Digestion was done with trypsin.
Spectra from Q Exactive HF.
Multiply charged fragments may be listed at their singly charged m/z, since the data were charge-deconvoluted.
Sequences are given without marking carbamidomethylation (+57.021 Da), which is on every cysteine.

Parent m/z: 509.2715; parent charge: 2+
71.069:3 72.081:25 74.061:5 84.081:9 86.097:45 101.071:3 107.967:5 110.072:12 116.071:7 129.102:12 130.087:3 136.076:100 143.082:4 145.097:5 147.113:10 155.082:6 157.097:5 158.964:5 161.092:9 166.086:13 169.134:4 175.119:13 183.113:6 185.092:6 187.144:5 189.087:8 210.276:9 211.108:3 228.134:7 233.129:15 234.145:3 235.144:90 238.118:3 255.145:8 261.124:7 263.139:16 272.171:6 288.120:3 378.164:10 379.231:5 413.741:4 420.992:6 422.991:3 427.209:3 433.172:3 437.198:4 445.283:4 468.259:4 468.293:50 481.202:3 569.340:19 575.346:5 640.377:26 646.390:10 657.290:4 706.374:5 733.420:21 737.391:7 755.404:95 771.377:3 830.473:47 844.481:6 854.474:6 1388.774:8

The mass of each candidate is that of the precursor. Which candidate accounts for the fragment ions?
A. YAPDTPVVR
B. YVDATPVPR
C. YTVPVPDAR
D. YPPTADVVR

Candidate B. The counts of b and y ions that match are 2 for A, 9 for B, 2 for C and 3 for D.

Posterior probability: 0.99
Annotation: y1 (175.12), y2 (272.17), y4 (468.29), y5 (569.34), y6 (640.38), y7 (755.40), y8 (854.47), b2 (263.14), b3 (378.16), y2-NH3 (255.15), y7-H2O (737.39), a2 (235.14), DAT internal (288.12), imm. V (72.08), imm. T (74.06), imm. Y (136.08)